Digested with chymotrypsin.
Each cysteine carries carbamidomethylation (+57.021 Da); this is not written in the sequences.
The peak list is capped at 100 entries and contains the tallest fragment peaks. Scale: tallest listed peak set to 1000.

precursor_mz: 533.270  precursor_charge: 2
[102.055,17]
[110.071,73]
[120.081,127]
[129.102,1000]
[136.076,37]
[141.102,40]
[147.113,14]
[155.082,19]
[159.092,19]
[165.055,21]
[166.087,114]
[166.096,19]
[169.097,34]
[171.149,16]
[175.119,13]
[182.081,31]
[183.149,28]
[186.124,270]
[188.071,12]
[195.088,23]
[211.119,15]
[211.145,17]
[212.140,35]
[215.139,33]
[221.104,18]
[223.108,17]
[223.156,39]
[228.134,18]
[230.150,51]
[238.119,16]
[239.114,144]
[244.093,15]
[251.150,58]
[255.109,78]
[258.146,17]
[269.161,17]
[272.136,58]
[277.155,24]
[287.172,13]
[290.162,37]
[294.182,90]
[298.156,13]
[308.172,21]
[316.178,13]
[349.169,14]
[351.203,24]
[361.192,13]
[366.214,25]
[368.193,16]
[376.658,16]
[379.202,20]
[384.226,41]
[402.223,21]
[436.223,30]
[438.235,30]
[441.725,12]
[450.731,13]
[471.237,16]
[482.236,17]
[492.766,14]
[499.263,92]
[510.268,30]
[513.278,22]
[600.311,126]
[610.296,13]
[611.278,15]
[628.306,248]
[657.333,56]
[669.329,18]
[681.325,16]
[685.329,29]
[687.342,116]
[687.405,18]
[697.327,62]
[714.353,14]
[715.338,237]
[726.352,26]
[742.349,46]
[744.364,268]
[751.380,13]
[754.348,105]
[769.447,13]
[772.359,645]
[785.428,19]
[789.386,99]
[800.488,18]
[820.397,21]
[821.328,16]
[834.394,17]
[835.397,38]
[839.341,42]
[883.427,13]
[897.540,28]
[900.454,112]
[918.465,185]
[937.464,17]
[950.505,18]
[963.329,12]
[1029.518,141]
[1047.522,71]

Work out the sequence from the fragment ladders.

The 2+ precursor ion, m/z 533.270, has neutral mass 1064.525 Da.

From a start of water plus a proton (19.018), the y ions read from the C-terminal end:
y1 166.087: +147.069 = F
y2 294.182: +128.095 = K
y3 351.203: +57.021 = G
y4 438.235: +87.032 = S
y6 681.325: +243.090 = tentatively D + Q, or E + N, or G + W, order unknown
y8 950.505: +269.180 = tentatively L/I + R, order unknown
Delta (MH+ - last y): 115.03 = D

b ladder (N-terminus first), start = proton (1.007):
b2 272.136: +271.129 = tentatively D + R, order unknown
b4 499.263: +227.127 = tentatively A + R, or L/I + N, or Q + V, order unknown
b5 628.306: +129.043 = E
b6 715.338: +87.032 = S
b7 772.359: +57.021 = G
b8 900.454: +128.095 = K
Delta (MH+ - H2O - last b): 147.07 = F

Across the two ladders, b 272.136 to the complement of y 950.505: 156.10 = R
Across the two ladders, b 272.136 to the complement of y 681.325: 113.08 = L/I
Across the two ladders, b 499.263 to the complement of y 681.325: 114.05 = N

Assigned peptide DRINESGKF, theoretical mass 1064.525 Da. Caveat: nothing in these steps tells L from I.

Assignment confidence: 0.99
Ions assigned: immonium E (102.055), immonium F (120.081), y1+ (166.087), b2-NH3+ (255.109), b2+ (272.136), y2-NH3+ (277.155), y2+ (294.182), b6-H2O++ (349.169), y3+ (351.203), b3-NH3+ (368.193), y4+ (438.235), b8-H2O++ (441.725), b8++ (450.731), b4-NH3+ (482.236), b4+ (499.263), int(RINE) (513.278), a5+ (600.311), b5-H2O+ (610.296), b5-NH3+ (611.278), b5+ (628.306), y6+ (681.325), a6+ (687.342), b6-H2O+ (697.327), b6+ (715.338), a7+ (744.364), b7-H2O+ (754.348), b7+ (772.359), b8-NH3+ (883.427), b8+ (900.454), y8+ (950.505)